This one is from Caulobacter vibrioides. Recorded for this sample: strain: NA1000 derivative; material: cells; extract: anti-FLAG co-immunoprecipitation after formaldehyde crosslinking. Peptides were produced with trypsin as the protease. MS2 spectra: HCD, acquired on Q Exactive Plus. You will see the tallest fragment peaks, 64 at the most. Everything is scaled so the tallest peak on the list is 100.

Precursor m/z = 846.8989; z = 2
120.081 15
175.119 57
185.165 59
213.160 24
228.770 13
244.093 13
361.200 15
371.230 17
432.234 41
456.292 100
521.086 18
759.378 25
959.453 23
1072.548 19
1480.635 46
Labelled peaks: 175.119 = y1 +R, 456.292 = y4 +PAL, 759.378 = y7 +GMD, 959.453 = y9 +EA, 1072.548 = y10 +I, 244.093 = b3 +GAD, 120.081 = imm F
Match: GADFTEIEAGMDPALR (prob. 0.90)
Formula: C72H113N19O26S | Explained intensity: 52% | Cleavages seen: 6 of 15 | Source protein: Glutaredoxin (CCNA_00872, A0A0H3C4T7) | Residues: 26-41 | Precursor neutral mass: 1691.783 Da | Order taken from the database: G1-D3, F4-E6, E8-A9, G10-D12, P13-L15